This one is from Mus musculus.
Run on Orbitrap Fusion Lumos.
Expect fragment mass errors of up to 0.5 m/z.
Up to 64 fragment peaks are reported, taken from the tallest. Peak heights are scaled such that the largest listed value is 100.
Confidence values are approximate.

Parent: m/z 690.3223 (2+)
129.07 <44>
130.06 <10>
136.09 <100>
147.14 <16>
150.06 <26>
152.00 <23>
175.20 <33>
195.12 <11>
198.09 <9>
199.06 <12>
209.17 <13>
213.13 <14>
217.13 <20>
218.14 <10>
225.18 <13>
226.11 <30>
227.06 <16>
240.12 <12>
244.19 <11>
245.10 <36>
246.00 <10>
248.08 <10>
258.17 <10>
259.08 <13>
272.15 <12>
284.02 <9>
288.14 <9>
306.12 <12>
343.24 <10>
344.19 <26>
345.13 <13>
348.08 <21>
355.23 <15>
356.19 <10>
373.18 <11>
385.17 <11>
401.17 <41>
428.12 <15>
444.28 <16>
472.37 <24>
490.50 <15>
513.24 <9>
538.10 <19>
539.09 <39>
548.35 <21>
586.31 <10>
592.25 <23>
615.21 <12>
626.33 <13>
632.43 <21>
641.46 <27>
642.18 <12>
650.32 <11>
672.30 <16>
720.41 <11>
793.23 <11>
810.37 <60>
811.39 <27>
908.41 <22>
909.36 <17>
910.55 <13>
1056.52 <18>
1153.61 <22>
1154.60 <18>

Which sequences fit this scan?
KPFVPENS(ph)PER
Probability: 99%

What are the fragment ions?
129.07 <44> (unassigned)
130.06 <10> (unassigned)
136.09 <100> (unassigned)
147.14 <16> (unassigned)
150.06 <26> (unassigned)
152.00 <23> (unassigned)
175.20 <33> (y1)
195.12 <11> (unassigned)
198.09 <9> (unassigned)
199.06 <12> (unassigned)
209.17 <13> (b2-NH3)
213.13 <14> (unassigned)
217.13 <20> (unassigned)
218.14 <10> (unassigned)
225.18 <13> (unassigned)
226.11 <30> (b2)
227.06 <16> (unassigned)
240.12 <12> (unassigned)
244.19 <11> (unassigned)
245.10 <36> (unassigned)
246.00 <10> (unassigned)
248.08 <10> (unassigned)
258.17 <10> (unassigned)
259.08 <13> (unassigned)
272.15 <12> (unassigned)
284.02 <9> (unassigned)
288.14 <9> (unassigned)
306.12 <12> (unassigned)
343.24 <10> (unassigned)
344.19 <26> (unassigned)
345.13 <13> (unassigned)
348.08 <21> (unassigned)
355.23 <15> (b3-H2O)
356.19 <10> (unassigned)
373.18 <11> (b3)
385.17 <11> (unassigned)
401.17 <41> (y3)
428.12 <15> (unassigned)
444.28 <16> (a4)
472.37 <24> (b4)
490.50 <15> (unassigned)
513.24 <9> (unassigned)
538.10 <19> (unassigned)
539.09 <39> (b9^2)
548.35 <21> (unassigned)
586.31 <10> (unassigned)
592.25 <23> (unassigned)
615.21 <12> (unassigned)
626.33 <13> (y10^2)
632.43 <21> (unassigned)
641.46 <27> (precursor-H3PO4^2)
642.18 <12> (unassigned)
650.32 <11> (unassigned)
672.30 <16> (unassigned)
720.41 <11> (unassigned)
793.23 <11> (unassigned)
810.37 <60> (y7-H3PO4)
811.39 <27> (y6)
908.41 <22> (y7)
909.36 <17> (unassigned)
910.55 <13> (unassigned)
1056.52 <18> (y9-H3PO4)
1153.61 <22> (y10-H3PO4)
1154.60 <18> (unassigned)

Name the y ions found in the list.
y1, y3, y6, y7 and y10.